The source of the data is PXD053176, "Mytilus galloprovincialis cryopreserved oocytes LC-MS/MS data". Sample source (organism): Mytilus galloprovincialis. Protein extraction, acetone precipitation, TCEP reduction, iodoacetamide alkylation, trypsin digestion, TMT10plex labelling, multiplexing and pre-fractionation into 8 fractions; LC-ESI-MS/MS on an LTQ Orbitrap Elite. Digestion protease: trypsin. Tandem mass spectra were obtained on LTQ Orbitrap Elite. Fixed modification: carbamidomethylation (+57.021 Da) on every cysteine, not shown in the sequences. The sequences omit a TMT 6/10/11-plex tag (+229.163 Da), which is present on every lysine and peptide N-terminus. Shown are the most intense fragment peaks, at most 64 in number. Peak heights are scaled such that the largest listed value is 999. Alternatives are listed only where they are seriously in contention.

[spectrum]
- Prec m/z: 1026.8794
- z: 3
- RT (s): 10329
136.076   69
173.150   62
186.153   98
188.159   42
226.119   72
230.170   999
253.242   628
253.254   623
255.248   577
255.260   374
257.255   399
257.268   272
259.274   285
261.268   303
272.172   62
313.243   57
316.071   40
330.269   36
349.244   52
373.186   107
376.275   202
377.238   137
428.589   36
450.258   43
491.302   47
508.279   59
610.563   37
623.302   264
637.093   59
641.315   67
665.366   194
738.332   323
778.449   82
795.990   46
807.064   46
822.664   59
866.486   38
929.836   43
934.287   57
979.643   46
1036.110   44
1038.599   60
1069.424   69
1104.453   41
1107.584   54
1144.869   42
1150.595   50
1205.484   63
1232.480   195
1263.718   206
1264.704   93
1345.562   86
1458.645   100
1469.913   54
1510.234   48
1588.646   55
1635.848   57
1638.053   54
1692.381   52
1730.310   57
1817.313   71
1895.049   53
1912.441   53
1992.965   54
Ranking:
1) FMDN(+0.98)GGCGYILKPQFLLSSDK 99%
Elemental formula: C131[13C]12H223N28[15N]3O39S2; Explained intensity: 37%; Protein: Phosphoinositide phospholipase C (MGAL_10B037915, A0A8B6FRC2); Organism: Mytilus galloprovincialis; Stretches of unproven order: G5-G8, P13-Q14, F15-L16
Identified fragments: 230.170 whole tag | 738.332 b4 | 623.302 b3 | 1263.718 y9 | 376.275 y1 | 1232.480 b9 | 665.366 y4 | 377.238 b1 | 373.186 internal PQF | 1458.645 b11 | 1345.562 b10 | 778.449 y5 | 136.076 immonium Y | 1069.424 b8 | 1038.599 y7 | 508.279 b2 | 349.244 a1 | 491.302 y2